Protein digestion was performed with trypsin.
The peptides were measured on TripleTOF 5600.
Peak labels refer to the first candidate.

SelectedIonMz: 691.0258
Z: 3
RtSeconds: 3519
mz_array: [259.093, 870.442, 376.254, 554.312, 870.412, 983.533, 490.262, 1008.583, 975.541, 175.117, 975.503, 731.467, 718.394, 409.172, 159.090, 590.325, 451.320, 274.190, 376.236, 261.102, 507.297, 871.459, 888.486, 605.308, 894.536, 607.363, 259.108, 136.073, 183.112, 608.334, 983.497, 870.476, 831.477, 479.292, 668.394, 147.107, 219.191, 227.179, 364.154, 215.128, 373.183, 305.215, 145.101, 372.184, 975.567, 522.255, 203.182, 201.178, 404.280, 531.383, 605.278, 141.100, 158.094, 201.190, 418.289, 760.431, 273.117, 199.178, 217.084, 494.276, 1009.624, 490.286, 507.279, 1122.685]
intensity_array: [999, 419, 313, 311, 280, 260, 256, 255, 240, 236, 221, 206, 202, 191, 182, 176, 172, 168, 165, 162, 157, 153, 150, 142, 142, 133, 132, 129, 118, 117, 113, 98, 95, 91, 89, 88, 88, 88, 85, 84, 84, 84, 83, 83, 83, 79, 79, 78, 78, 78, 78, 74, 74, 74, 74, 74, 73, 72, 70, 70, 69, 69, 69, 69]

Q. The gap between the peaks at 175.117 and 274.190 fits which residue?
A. The peaks are 99.073 apart, matching valine (V) with residue mass 99.068.

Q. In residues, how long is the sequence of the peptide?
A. Number of residues: 16.

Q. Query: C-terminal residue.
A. Arginine, symbol R.

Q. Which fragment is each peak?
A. {"175.117": "y1 +R", "274.190": "y2 +V", "490.262": "y4 +SE", "605.278": "y5 +D", "831.477": "y7 +IL", "888.486": "y8 +G", "975.503": "y9 +S", "376.254": "b1 +[iTRAQ8plex]-A", "507.297": "b2 +M", "608.334": "b3 +T", "870.442": "b5 +FD", "983.533": "b6 +L", "158.094": "y1-NH3", "870.476": "y8-H2O", "871.459": "y8-NH3", "590.325": "b3-H2O", "479.292": "a2", "364.154": "internal-TFD", "305.215": "intact tag"}

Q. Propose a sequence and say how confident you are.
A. [iTRAQ8plex]-AMTFDLLSGILDSEVR, probability 99%

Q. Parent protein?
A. WIT1/2 N-terminal helical bundle domain-containing protein (Ahy_A05g022114, A0A445CZR8), residues 94 to 109.

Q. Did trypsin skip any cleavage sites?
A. No site was missed.